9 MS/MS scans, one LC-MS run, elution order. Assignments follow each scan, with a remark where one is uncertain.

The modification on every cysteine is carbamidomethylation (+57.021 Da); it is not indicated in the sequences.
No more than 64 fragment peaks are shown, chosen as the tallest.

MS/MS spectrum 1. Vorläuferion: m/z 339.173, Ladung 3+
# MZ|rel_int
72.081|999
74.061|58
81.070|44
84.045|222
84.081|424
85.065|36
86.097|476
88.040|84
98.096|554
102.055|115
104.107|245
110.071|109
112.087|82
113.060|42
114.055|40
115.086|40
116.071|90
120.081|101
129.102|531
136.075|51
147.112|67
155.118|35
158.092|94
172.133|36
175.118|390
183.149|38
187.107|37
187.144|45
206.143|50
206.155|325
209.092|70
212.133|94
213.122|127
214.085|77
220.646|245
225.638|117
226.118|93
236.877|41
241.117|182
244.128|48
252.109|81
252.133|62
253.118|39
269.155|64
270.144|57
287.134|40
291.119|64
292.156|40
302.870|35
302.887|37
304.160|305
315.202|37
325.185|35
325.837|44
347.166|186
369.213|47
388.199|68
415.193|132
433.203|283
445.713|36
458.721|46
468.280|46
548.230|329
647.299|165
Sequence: (+26)-VDKVDEER (0.85)
Protein match: Troponin I, cardiac muscle (Tnni3, P48787)
Stretches of unproven order: none
Assigned peaks: 175.118 -> y1+ +R | 304.160 -> y2+ +E | 433.203 -> y3+ +E | 548.230 -> y4+ +D | 647.299 -> y5+ +V | 388.199 -> y6++ +K | 445.713 -> y7++ +D | 241.117 -> b2+ +(+26)-VD | 369.213 -> b3+ +K | 468.280 -> b4+ +V | 292.156 -> b5++ +D | 158.092 -> y1-NH3+ | 287.134 -> y2-NH3+ | 415.193 -> y3-H2O+ | 225.638 -> b4-H2O++ | 98.096 -> a1+ | 213.122 -> a2+ | 244.128 -> internal DK | 72.081 -> imm V | 84.045 -> imm E-H2O | 84.081 -> imm K-NH3 | 88.040 -> imm D | 102.055 -> imm E | 112.087 -> imm R-NH3

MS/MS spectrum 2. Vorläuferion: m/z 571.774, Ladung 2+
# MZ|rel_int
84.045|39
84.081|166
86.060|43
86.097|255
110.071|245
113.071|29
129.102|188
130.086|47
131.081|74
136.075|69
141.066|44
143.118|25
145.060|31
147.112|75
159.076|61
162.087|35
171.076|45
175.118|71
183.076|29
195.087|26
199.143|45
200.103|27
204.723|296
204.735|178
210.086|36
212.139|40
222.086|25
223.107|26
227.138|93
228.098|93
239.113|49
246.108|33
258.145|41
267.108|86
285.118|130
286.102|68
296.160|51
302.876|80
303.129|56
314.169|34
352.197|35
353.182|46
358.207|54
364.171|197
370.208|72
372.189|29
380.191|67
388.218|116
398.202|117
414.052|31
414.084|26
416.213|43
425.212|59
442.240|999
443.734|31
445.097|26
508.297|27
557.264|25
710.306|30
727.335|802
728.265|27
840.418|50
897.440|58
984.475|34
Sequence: GTSGLP(ox)GDP(ox)GPR (0.70)
Assigned peaks: 175.118 -> y1+ +R | 442.240 -> y4+ +P(ox)GP | 557.264 -> y5+ +D | 727.335 -> y7+ +P(ox)G | 364.171 -> y7++ | 840.418 -> y8+ +L | 897.440 -> y9+ +G | 984.475 -> y10+ +S | 159.076 -> b2+ +GT | 246.108 -> b3+ +S | 303.129 -> b4+ +G | 416.213 -> b5+ +L | 425.212 -> y4-NH3+ | 710.306 -> y7-NH3+ | 141.066 -> b2-H2O+ | 228.098 -> b3-H2O+ | 285.118 -> b4-H2O+ | 398.202 -> b5-H2O+ | 131.081 -> a2+ | 388.218 -> a5+ | 145.060 -> internal SG | 171.076 -> internal P(ox)G | 199.143 -> internal LP(ox)-CO | 227.138 -> internal LP(ox) | 258.145 -> internal SGL | 286.102 -> internal P(ox)GD | 86.097 -> imm L/I

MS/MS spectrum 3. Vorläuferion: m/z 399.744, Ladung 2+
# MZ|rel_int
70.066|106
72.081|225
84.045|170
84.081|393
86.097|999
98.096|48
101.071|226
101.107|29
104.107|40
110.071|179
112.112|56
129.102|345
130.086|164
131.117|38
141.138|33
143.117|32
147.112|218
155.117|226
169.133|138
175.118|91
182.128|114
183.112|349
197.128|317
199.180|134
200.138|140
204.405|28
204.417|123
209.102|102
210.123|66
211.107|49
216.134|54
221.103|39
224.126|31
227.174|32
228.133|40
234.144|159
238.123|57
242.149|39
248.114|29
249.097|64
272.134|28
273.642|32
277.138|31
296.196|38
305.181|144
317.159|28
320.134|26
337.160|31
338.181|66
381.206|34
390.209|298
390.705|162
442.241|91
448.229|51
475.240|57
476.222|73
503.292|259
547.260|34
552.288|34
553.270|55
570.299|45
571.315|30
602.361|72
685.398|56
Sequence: (+26)-IGVITNR (0.55)
Assigned peaks: 175.118 -> y1+ +R | 390.209 -> y3+ +TN | 503.292 -> y4+ +I | 602.361 -> y5+ +V | 197.128 -> b2+ +(+26)-IG | 296.196 -> b3+ +V | 272.134 -> y2-NH3+ | 112.112 -> a1+ | 169.133 -> a2+ | 72.081 -> imm V | 86.097 -> imm L/I

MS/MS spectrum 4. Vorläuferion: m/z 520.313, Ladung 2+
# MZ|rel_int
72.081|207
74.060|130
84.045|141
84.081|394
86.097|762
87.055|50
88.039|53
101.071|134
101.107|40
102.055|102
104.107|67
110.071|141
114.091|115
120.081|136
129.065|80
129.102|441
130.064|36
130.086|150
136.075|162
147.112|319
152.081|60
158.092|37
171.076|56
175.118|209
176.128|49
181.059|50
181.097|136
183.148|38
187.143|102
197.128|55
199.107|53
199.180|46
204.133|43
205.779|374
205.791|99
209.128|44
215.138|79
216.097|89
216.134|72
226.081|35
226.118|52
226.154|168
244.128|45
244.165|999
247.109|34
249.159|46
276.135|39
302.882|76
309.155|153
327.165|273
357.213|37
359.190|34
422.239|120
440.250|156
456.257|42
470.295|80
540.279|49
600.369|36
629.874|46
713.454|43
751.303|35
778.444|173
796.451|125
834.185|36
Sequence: (ac)-VGQLLKDPK (0.85)
Chemical formula: C47H82N12O14
Protein match: ATP synthase peripheral stalk subunit OSCP, mitochondrial (Atp5po, Q9DB20)
Stretches of unproven order: V1-G2, L5-K6
Assigned peaks: 147.112 -> y1+ +K | 244.165 -> y2+ +P | 359.190 -> y3+ +D | 600.369 -> y5+ +LK | 713.454 -> y6+ +L | 199.107 -> b2+ +(ac)-VG | 327.165 -> b3+ +Q | 440.250 -> b4+ +L | 796.451 -> b7+ +LKD | 129.102 -> y1-H2O+ | 130.086 -> y1-NH3+ | 226.154 -> y2-H2O+ | 181.097 -> b2-H2O+ | 309.155 -> b3-H2O+ | 422.239 -> b4-H2O+ | 778.444 -> b7-H2O+ | 114.091 -> a1+ | 216.134 -> internal KD-CO | 244.128 -> internal KD | 357.213 -> internal LKD | 470.295 -> internal LLKD | 72.081 -> imm V | 84.045 -> imm Q-NH3 | 84.081 -> imm K-NH3 | 86.097 -> imm L/I | 88.039 -> imm D | 101.071 -> imm Q | 101.107 -> imm K

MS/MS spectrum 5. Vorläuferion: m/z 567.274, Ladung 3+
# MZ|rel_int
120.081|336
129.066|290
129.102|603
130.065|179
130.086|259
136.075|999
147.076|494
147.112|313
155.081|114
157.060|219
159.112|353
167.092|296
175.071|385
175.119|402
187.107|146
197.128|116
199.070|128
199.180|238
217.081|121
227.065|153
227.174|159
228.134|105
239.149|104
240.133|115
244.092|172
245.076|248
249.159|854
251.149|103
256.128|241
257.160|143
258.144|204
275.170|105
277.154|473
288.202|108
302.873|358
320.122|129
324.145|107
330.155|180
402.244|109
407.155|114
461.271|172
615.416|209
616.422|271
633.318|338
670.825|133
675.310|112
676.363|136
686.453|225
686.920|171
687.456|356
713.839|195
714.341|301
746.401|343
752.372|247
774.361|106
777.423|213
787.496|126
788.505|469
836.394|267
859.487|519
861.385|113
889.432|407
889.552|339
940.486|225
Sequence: SSVSSSYLHWYQQK (0.90)
Chemical formula: C77H110N20O24
Stretches of unproven order: S4-L8, W10-Q12
Assigned peaks: 147.112 -> y1+ +K | 275.170 -> y2+ +Q | 752.372 -> y5+ +WYQ | 889.432 -> y6+ +H | 713.839 -> y11++ | 175.071 -> b2+ +SS | 129.102 -> y1-H2O+ | 130.086 -> y1-NH3+ | 257.160 -> y2-H2O+ | 258.144 -> y2-NH3+ | 157.060 -> b2-H2O+ | 256.128 -> b3-H2O+ | 147.076 -> a2+ | 136.075 -> imm Y | 714.341 -> y11++ isotope

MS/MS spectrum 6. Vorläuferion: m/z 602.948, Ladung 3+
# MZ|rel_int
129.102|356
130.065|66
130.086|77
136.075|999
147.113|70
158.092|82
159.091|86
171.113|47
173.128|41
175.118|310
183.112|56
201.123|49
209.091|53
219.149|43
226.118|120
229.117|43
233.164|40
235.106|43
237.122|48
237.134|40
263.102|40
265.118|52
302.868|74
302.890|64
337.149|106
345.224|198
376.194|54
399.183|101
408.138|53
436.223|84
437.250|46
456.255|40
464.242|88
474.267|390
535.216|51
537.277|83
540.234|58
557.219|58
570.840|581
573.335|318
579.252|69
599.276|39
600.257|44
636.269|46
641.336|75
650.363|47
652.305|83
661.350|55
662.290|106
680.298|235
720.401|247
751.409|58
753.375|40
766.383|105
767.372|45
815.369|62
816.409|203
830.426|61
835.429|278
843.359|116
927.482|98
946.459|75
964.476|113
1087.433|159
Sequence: NKEQGTYEDFVEGLR and a sodium ion in place of a proton (+21.982 Da), position not fixed by the fragments (0.90)
Protein match: Myosin light chain 4 (Myl4, P09541)
Assigned peaks: 175.118 -> y1+ +R | 345.224 -> y3+ +GL | 474.267 -> y4+ +E | 573.335 -> y5+ +V | 720.401 -> y6+ +F | 835.429 -> y7+ +D | 964.476 -> y8+ +E | 579.252 -> b5+ | 680.298 -> b6+ +T | 843.359 -> b7+ +Y | 1087.433 -> b9+ +ED | 158.092 -> y1-NH3+ | 456.255 -> y4-H2O+ | 946.459 -> y8-H2O+ | 226.118 -> b2-NH3+ | 662.290 -> b6-H2O+ | 535.216 -> b9-H2O++ | 652.305 -> a6+ | 815.369 -> a7+ | 171.113 -> internal GL | 201.123 -> internal VE-CO | 229.117 -> internal VE | 235.106 -> internal DF-CO | 237.122 -> internal TY-CO | 263.102 -> internal DF | 265.118 -> internal TY | 408.138 -> internal YED | 136.075 -> imm Y

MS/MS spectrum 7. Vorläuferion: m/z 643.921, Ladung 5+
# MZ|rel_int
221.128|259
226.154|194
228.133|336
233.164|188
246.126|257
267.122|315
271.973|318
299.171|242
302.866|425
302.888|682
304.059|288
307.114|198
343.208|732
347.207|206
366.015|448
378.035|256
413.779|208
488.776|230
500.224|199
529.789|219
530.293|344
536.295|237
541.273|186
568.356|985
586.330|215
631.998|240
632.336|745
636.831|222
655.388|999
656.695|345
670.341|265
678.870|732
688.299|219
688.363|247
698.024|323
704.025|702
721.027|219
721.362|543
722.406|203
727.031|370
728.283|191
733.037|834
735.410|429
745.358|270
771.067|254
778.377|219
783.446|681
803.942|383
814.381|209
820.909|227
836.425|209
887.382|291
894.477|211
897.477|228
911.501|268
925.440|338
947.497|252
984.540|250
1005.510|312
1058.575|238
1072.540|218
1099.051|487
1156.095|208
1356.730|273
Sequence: GIGFGQGAGCLSTDTGEHLGLQFQQSPKPAR as its M+1 isotope (0.99)
Chemical formula: C138H216N42O45S
Protein match: Cysteine and glycine-rich protein 3 (Csrp3, P50462)
Stretches of unproven order: G1-G3, F4-G9, C10-L11, T15-E17, G20-Q22, P27-K28, P29-R31
Assigned peaks: 343.208 -> y3+ +PAR | 568.356 -> y5+ +PK | 655.388 -> y6+ +S | 783.446 -> y7+ +Q | 911.501 -> y8+ +Q | 1058.575 -> y9+ +F | 529.789 -> y9++ | 1356.730 -> y12+ +GLQ | 678.870 -> y12++ | 735.410 -> y13++ +L | 803.942 -> y14++ +H | 536.295 -> y14+++ | 947.497 -> y17++ +TGE | 631.998 -> y17+++ | 670.341 -> y18+++ +D | 704.025 -> y19+++ +T | 1099.051 -> y20++ +S | 733.037 -> y20+++ | 228.133 -> b3+ +GIG | 745.358 -> b9+ | 894.477 -> y8-NH3+ | 887.382 -> b10-H2O+ | 226.154 -> internal PK | 299.171 -> internal GLQ | 530.293 -> y9++ isotope | 632.336 -> y17+++ isotope

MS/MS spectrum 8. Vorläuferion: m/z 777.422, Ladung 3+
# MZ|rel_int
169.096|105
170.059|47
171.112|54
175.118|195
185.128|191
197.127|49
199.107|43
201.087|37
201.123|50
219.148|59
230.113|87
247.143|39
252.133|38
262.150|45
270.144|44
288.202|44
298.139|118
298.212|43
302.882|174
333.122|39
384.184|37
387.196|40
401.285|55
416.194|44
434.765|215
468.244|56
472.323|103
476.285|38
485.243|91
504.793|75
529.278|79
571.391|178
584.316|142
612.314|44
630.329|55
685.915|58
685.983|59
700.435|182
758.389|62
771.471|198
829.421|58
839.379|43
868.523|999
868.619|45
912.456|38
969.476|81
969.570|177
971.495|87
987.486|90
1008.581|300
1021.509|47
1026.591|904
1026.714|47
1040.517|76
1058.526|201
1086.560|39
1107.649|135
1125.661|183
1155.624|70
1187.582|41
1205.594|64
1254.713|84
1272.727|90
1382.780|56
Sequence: not identified

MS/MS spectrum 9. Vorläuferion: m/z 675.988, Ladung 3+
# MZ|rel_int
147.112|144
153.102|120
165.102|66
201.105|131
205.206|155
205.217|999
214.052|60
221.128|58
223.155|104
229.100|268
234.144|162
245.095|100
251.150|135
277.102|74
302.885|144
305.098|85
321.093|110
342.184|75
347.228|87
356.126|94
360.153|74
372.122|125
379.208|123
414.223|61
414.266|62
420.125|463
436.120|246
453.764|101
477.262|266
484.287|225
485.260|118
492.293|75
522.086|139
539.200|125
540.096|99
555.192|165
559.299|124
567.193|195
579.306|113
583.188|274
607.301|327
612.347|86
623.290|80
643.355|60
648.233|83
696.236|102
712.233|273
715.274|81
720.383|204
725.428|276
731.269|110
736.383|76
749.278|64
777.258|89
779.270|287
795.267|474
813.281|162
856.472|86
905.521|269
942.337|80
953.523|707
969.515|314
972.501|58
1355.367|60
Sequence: (ac)-M(ox)MDFETFLPMLQHISK (0.50); alternatively (ac)-MM(ox)DFETFLPMLQHISK (0.40)
Protein match: Myosin light chain 3 (Myl3, P09542)
Assigned peaks for the first candidate: 147.112 -> y1+ +K | 234.144 -> y2+ +S | 347.228 -> y3+ +I | 484.287 -> y4+ +H | 612.347 -> y5+ +Q | 725.428 -> y6+ +L | 856.472 -> y7+ +M | 953.523 -> y8+ +P | 477.262 -> y8++ | 321.093 -> b2+ +(ac)-M(ox)M | 436.120 -> b3+ +D | 583.188 -> b4+ +F | 712.233 -> b5+ +E | 813.281 -> b6+ +T | 372.122 -> b3-CH4SO+ | 648.233 -> b5-CH4SO+ | 749.278 -> b6-CH4SO+ | 795.267 -> b6-H2O+ | 942.337 -> b7-H2O+ | 555.192 -> a4+ | 342.184 -> internal LPM | 379.208 -> internal LQH | 492.293 -> internal LQHI | 607.301 -> internal PMLQH | 720.383 -> internal PMLQHI

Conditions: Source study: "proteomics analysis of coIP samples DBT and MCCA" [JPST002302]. The material is from Mus musculus. Conditions of this sample: genotype: wild type; treatment: anti-MCCA antibody pull-down. Cleavage enzyme: trypsin. Fragment spectra were generated by HCD and measured on Q Exactive.